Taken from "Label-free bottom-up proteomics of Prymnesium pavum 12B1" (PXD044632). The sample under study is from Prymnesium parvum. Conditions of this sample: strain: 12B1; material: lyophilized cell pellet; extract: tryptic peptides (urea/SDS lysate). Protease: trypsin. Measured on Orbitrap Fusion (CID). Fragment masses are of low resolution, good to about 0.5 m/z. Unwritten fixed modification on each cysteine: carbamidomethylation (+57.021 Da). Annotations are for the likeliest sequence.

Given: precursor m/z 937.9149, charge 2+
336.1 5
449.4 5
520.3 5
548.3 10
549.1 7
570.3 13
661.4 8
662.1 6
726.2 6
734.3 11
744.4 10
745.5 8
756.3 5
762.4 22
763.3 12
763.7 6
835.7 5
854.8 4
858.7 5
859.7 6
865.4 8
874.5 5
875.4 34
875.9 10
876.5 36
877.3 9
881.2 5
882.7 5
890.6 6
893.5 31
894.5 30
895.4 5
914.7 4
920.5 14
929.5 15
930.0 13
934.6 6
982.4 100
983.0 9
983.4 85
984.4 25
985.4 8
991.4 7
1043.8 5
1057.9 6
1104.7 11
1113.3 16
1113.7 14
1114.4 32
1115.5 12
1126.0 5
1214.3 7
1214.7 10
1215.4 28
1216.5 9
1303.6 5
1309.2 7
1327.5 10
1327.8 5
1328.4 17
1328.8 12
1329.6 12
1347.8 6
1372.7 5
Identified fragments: y6 (756.3); y8 (982.4); y9 (1113.3); y10 (1214.7); y11 (1327.5); b3 (336.1); b4 (449.4); b5 (548.3); b6 (661.4); b7 (762.4); b8 (893.5); b7-H2O (744.4); b8-H2O (875.4); a7 (734.3); b7 isotope (763.3)
Putative peptide: GYDLVLTMPESMSM[Oxidation]ER
Probability correct: 45%
Could also be: GYDLVLTMPESM[Oxidation]SMER (45%)
The doubt is over which residue is modified.
Protein match: Cysteine synthase (AB1Y20_004784, A0AB34IZ40) | Protein's organism: Prymnesium parvum